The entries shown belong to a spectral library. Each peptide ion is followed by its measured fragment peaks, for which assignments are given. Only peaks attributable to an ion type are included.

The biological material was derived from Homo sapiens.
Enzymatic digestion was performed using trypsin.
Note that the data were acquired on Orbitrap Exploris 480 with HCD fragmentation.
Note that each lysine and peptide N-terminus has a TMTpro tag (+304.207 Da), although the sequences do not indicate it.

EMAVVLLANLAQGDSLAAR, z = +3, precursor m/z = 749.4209
112.087[4] "R-NH3 immonium"
157.134[6] "int. LA-CO"
175.119[28] "y1+"
185.129[6] "int. LA"
186.088[5] "int. AN"
199.181[3] "int. LL-CO"
201.124[4] "int. SL"
227.176[8] "int. LL"
246.156[4] "y2+"
299.172[6] "int. LAN"
305.215[5] "whole tag"
317.194[8] "y3+"
430.278[4] "y4+"
434.257[8] "b1+"
517.309[33] "y5+"
565.299[13] "b2+"
636.334[47] "b3+"
689.357[16] "y7+"
707.407[5] "a4+"
735.403[100] "b4+"
800.396[4] "y8-NH3+"
817.417[19] "y8+"
834.472[74] "b5+"
888.451[27] "y9+"
947.556[25] "b6+"
1001.537[5] "y10+"
1115.575[11] "y11+"
1169.600[4] "y12-NH3+"
1186.621[6] "y12+"
1187.616[7] "y12+ 13C"
1299.702[4] "y13+"
Probability: 0.99